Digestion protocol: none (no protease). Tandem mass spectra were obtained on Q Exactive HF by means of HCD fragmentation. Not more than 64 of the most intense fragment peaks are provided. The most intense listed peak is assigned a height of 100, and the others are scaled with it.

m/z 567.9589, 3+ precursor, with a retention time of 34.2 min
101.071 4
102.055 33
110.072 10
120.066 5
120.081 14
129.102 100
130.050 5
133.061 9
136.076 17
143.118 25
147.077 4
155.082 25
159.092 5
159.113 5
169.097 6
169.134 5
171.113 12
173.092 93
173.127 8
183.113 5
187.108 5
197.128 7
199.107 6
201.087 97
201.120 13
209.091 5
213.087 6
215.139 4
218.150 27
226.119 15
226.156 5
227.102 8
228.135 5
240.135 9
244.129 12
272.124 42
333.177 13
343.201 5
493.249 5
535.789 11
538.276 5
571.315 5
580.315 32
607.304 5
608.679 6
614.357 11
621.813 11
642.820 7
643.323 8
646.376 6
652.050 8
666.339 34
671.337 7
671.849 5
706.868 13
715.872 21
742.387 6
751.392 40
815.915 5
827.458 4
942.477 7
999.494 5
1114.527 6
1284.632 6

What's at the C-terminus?
Alanine, symbol A.

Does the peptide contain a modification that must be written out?
No modifications to list.

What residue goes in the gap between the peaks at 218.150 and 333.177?
Gap of 115.027 observed, consistent with residue mass 115.027 for aspartate (D).

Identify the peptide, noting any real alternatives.
AEAVGDWRKNIEDKA
Probability correct: 99%

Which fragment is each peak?
218.150 = y2+ +KA, 333.177 = y3+ +D, 580.315 = y9++, 666.339 = y11++ +GD, 715.872 = y12++ +V, 751.392 = y13++ +A, 815.915 = y14++ +E, 201.087 = b2+ +AE, 272.124 = b3+ +A, 671.337 = y6-H2O+, 571.315 = y9-H2O++, 706.868 = y12-H2O++, 742.387 = y13-H2O++, 173.092 = a2+, 244.129 = a3+, 143.118 = internal AV-CO, 171.113 = internal AV, 228.135 = internal NI, 102.055 = imm E, 159.092 = imm W

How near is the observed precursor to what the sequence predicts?
A theoretical m/z of 567.9567 puts the error at +3.9 ppm.

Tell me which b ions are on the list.
b2 and b3.